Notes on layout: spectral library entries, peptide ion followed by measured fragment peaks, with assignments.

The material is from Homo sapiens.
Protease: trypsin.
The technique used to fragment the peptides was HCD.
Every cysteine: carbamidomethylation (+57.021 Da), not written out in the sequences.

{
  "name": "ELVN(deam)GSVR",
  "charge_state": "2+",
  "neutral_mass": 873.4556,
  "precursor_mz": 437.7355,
  "ions": [[129.07,2],[141.07,2],[170.12,2],[175.12,7,"y_1"],[185.17,2],[197.13,16],[215.10,1,"internal-VN(deam)"],[215.14,47,"a_2"],[225.12,7,"b_2-H2O"],[242.08,1,"internal-N(deam)GS-H2O"],[243.13,14,"b_2"],[257.16,2,"y_2-NH3"],[260.09,1,"internal-N(deam)GS"],[274.19,2,"y_2"],[296.20,3],[316.67,3,"y_6^2+"],[341.15,2],[361.22,3,"y_3"],[400.23,1,"y_4-H2O"],[401.22,1,"y_4-NH3"],[418.24,35,"y_4"],[487.26,2],[488.25,2],[515.26,6,"y_5-H2O"],[516.24,9,"y_5-NH3"],[533.27,100,"y_5"],[614.33,3,"y_6-H2O"],[615.32,2,"y_6-NH3"],[632.34,48,"y_6"],[745.42,1,"y_7"]]
}
Match confidence: secure

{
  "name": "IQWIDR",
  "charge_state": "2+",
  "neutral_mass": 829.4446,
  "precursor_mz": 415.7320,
  "ions": [[112.09,2,"R-NH3 immonium"],[116.07,2],[129.10,2],[130.07,2],[130.10,1],[131.12,23],[132.08,2],[136.08,3],[158.06,2],[158.09,4,"y_1-NH3"],[159.09,4,"W immonium"],[166.09,3],[170.06,1],[173.13,1],[175.12,46,"y_1"],[200.14,2],[208.10,10],[225.12,15,"b_2-NH3"],[229.12,1,"internal-ID"],[230.12,1],[242.15,15,"b_2"],[255.15,5],[269.14,3],[270.12,3],[272.18,10,"internal-WI-CO"],[273.12,8,"y_2-NH3"],[280.11,1],[286.65,2,"y_4-NH3^2+"],[290.15,11,"y_2"],[297.14,3],[298.12,2],[300.17,3,"internal-WI"],[344.98,2],[350.18,19,"y_5-H2O^2+"],[386.20,2,"y_3-NH3"],[398.17,1],[403.23,18,"y_3"],[525.25,2],[554.27,2],[555.26,4],[572.29,7,"y_4-NH3"],[589.31,100,"y_4"],[699.36,4,"y_5-H2O"],[700.35,19,"y_5-NH3"],[717.37,12,"y_5"]]
}
Match confidence: secure

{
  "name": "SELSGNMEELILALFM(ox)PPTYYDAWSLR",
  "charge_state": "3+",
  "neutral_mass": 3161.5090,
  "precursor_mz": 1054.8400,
  "ions": [[217.08,58,"b_2"],[219.11,7],[226.12,12],[227.10,6],[227.17,12,"internal-LI"],[231.11,6],[233.13,6],[233.16,10],[237.12,10],[240.13,6,"internal-LSG-H2O"],[242.15,8],[243.13,13,"internal-EL"],[245.13,7],[249.12,6],[253.19,5],[254.15,9],[258.15,7,"internal-LSG"],[259.11,9],[261.09,7,"internal-ME"],[268.17,6],[274.09,40],[285.15,6],[288.20,8,"y_2"],[292.10,10],[296.16,12,"internal-PPT"],[297.15,8],[302.15,6],[312.15,8,"b_3-H2O"],[325.04,5],[325.19,6],[330.17,7,"b_3"],[342.13,7],[354.17,6],[358.21,8,"y_3-NH3"],[366.14,22],[369.18,7],[372.18,8,"internal-EEL"],[375.24,10,"y_3"],[415.13,6],[415.19,8],[430.27,6],[502.16,10],[526.07,6],[615.33,7,"y_5-NH3"],[632.35,100,"y_5"],[684.83,13,"y_11^2+"],[737.31,10,"internal-PPTYYD"],[744.29,8],[747.38,22,"y_6"],[831.33,7,"b_8-NH3"],[874.40,8],[910.44,25,"y_7"],[911.43,10],[977.39,10,"b_9"],[1073.50,40,"y_8"],[1090.47,11,"b_10"],[1091.48,9],[1156.55,9,"y_9-H2O"],[1174.56,28,"y_9"],[1186.55,8,"b_11-NH3"],[1271.60,41,"y_10"],[1273.63,13],[1306.61,10],[1368.67,67,"y_11"]]
}
Match confidence: secure